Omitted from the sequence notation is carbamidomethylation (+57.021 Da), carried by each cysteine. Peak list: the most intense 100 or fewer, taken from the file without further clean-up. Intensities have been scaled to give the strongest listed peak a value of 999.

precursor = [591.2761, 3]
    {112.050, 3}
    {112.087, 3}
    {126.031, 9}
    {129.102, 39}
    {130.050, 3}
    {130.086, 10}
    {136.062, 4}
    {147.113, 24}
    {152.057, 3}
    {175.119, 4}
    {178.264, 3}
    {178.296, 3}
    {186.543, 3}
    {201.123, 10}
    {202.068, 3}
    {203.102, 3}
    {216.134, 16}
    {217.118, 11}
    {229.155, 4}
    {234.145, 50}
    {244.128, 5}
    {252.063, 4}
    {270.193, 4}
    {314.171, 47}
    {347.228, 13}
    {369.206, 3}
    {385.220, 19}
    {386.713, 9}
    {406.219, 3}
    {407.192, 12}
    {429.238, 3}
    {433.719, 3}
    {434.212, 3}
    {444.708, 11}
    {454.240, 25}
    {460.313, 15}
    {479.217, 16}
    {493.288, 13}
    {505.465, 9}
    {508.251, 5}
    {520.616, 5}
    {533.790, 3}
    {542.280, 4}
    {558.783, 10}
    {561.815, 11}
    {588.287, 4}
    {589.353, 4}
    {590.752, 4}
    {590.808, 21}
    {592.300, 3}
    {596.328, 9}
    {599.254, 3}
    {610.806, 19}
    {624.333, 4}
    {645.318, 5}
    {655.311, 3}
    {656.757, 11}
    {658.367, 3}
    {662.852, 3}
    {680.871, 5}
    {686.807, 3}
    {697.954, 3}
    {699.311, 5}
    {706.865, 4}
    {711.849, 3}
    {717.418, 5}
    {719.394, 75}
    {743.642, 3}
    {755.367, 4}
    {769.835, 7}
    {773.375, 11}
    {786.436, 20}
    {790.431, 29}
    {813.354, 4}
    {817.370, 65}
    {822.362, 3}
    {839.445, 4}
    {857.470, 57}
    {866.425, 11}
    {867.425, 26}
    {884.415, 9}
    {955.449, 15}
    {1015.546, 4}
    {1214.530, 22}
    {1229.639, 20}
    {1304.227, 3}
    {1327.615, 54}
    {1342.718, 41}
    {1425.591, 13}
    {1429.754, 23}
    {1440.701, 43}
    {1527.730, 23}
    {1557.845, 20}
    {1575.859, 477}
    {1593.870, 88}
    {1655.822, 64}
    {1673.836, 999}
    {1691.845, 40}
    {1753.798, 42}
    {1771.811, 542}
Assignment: RIDS[Phospho]HKAS[Phospho]QELLSK - high, 99%
Elemental formula: C68H120N22O29P2
Calculated mass: 1770.8067 Da
Precursor mass error: -0.1 ppm
Intensity explained: 38%
Bonds covered: 12 of 13
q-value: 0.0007
Organism: Exaiptasia diaphana
Precursor neutral mass: 1770.806 Da
Order not shown by the fragments: R1-I2
Fragment annotation:
- prec, 1771.811
- b6-H3PO4, 719.394
- b6, 817.370
- y8-H3PO4, 857.470
- b11-H3PO4, 1327.615
- y2, 234.145
- b12-H3PO4, 1440.701
- y1-H2O, 129.102
- b7-H3PO4, 790.431
- b4-H3PO4, 454.240
- y1, 147.113
- b13-H3PO4, 1527.730
- b10-H3PO4, 1214.530
- y7-H3PO4, 786.436
- y10 2+, 610.806
- b3, 385.220
- b8-H3PO4 2+, 479.217
- y2-H2O, 216.134
- y8, 955.449
- y4, 460.313
- b11, 1425.591
- y3, 347.228
- y9-H3PO4 2+, 493.288
- y10-H3PO4 2+, 561.815
- b10 2+, 656.757
- b7 2+, 444.708
- y2-NH3, 217.118
- y1-NH3, 130.086
- y7, 884.415
- b12 2+, 769.835
- y11-H3PO4 2+, 645.318
- y6, 717.418
- y5, 589.353
- y9 2+, 542.280
- b2, 270.193
- b13 2+, 813.354
- y8-H3PO4 2+, 429.238
- imm. R-NH3, 112.087

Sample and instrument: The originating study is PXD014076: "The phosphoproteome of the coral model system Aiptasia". The sample under study is from Exaiptasia diaphana. Urea lysis, FASP trypsin/Lys-C digestion, high pH reversed-phase fractionation, TiO2 phosphopeptide enrichment, nanoLC on C18 with Q Exactive HF (DDA) or Orbitrap Fusion Lumos (DIA). Sample conditions: material: whole anemones; extract: TiO2 phosphopeptide enrichment after high pH fractionation. Protein cleavage by trypsin. Fragment m/z values are singly charged equivalents where a charge could be assigned, and as recorded otherwise.